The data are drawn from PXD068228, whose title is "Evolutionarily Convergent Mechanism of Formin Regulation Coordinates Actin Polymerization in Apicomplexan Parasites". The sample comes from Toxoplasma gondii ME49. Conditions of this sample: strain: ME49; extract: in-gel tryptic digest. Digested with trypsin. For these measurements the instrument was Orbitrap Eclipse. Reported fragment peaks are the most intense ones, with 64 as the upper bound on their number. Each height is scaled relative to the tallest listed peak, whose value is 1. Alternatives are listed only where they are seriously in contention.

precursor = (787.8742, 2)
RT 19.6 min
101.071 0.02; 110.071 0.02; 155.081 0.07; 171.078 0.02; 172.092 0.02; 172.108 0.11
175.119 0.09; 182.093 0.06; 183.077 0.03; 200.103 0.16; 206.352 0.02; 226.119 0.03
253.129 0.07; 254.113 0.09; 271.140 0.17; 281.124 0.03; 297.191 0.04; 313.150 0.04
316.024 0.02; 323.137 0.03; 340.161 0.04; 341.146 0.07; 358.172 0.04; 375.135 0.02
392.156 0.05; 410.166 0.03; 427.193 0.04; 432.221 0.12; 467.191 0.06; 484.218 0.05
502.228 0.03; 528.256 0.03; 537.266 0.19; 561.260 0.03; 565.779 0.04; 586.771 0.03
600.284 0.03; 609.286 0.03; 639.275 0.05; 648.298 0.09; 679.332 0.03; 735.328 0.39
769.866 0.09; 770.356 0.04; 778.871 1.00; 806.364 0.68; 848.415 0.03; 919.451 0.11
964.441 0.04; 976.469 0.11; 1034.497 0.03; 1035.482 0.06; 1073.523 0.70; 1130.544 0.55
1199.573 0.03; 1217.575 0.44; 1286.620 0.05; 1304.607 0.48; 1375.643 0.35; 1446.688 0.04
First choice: QAASSGPGLASSEGAER
Reliability: 99%
Chemical formula: C62H103N21O27
Bond coverage: 14 of 16
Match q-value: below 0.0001
From protein: RNA helicase (TGME49_221660, S8GJH3)
Neutral mass: 1573.734 Da
Order taken from the database: G14-E16
Fragment ions:
101.071 0.02 [a(1)+]; 110.071 0.02 [unassigned]; 155.081 0.07 [int. GP]; 171.078 0.02 [unassigned]; 172.092 0.02 [unassigned]; 172.108 0.11 [a(2)+]
175.119 0.09 [y(1)+]; 182.093 0.06 [b(2)-H2O+]; 183.077 0.03 [b(2)-NH3+]; 200.103 0.16 [b(2)+]; 206.352 0.02 [unassigned]; 226.119 0.03 [unassigned]
253.129 0.07 [b(3)-H2O+]; 254.113 0.09 [b(3)-NH3+]; 271.140 0.17 [b(3)+]; 281.124 0.03 [unassigned]; 297.191 0.04 [unassigned]; 313.150 0.04 [unassigned]
316.024 0.02 [unassigned]; 323.137 0.03 [unassigned]; 340.161 0.04 [b(4)-H2O+]; 341.146 0.07 [b(4)-NH3+]; 358.172 0.04 [b(4)+]; 375.135 0.02 [unassigned]
392.156 0.05 [unassigned]; 410.166 0.03 [unassigned]; 427.193 0.04 [b(5)-H2O+]; 432.221 0.12 [y(4)+]; 467.191 0.06 [unassigned]; 484.218 0.05 [b(6)-H2O+]
502.228 0.03 [b(6)+]; 528.256 0.03 [y(11)-H2O++]; 537.266 0.19 [y(11)++]; 561.260 0.03 [y(5)+]; 565.779 0.04 [y(12)++]; 586.771 0.03 [unassigned]
600.284 0.03 [y(13)-H2O++]; 609.286 0.03 [y(13)++]; 639.275 0.05 [b(8)-NH3+]; 648.298 0.09 [y(6)+]; 679.332 0.03 [unassigned]; 735.328 0.39 [y(7)+]
769.866 0.09 [unassigned]; 770.356 0.04 [unassigned]; 778.871 1.00 [p-H2O++]; 806.364 0.68 [y(8)+]; 848.415 0.03 [unassigned]; 919.451 0.11 [y(9)+]
964.441 0.04 [unassigned]; 976.469 0.11 [y(10)+]; 1034.497 0.03 [unassigned]; 1035.482 0.06 [unassigned]; 1073.523 0.70 [y(11)+]; 1130.544 0.55 [y(12)+]
1199.573 0.03 [y(13)-H2O+]; 1217.575 0.44 [y(13)+]; 1286.620 0.05 [unassigned]; 1304.607 0.48 [y(14)+]; 1375.643 0.35 [y(15)+]; 1446.688 0.04 [y(16)+]